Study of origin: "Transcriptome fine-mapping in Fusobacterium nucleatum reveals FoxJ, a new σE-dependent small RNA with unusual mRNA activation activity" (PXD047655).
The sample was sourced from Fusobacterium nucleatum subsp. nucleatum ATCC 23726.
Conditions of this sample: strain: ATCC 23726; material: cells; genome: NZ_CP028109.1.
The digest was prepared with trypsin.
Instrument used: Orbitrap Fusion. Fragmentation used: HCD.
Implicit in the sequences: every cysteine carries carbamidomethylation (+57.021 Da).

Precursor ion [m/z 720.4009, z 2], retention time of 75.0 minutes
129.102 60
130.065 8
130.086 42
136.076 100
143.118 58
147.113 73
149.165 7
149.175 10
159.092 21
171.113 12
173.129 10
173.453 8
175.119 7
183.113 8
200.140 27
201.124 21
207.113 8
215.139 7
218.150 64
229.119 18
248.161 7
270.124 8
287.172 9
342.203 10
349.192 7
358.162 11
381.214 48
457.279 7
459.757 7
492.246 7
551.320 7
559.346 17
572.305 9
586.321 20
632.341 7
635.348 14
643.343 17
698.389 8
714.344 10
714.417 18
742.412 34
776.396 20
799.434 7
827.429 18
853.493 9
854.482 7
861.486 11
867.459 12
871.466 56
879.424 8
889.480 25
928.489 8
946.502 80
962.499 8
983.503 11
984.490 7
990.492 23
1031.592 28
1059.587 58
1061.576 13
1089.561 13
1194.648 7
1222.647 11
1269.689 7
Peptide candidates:
1. GISGKEGIFGIYAK 0.99
Modified residues: none
Theoretical neutral mass: 1438.7820 Da
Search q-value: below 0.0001
From protein: Autotransporter-associated N-terminal domain-containing protein (PSR69_01630, A0AAX3MC35)
Location: 1138-1151
Taxon: Fusobacterium nucleatum
Order not fixed by the main ion series: G1-I2, S3-E6, G7-I8
Peaks accounted for: 147.113 (y1), 218.150 (y2), 381.214 (y3), 551.320 (y5), 698.389 (y6), 1269.689 (y12), 635.348 (y12^2), 171.113 (b2), 572.305 (b6), 742.412 (b8), 889.480 (b9), 946.502 (b10), 1059.587 (b11), 1222.647 (b12), 129.102 (y1-H2O), 130.086 (y1-NH3), 200.140 (y2-H2O), 201.124 (y2-NH3), 871.466 (b9-H2O), 928.489 (b10-H2O), 143.118 (a2), 714.417 (a8), 861.486 (a9), 1031.592 (a11), 1194.648 (a12), 136.076 (immonium Y)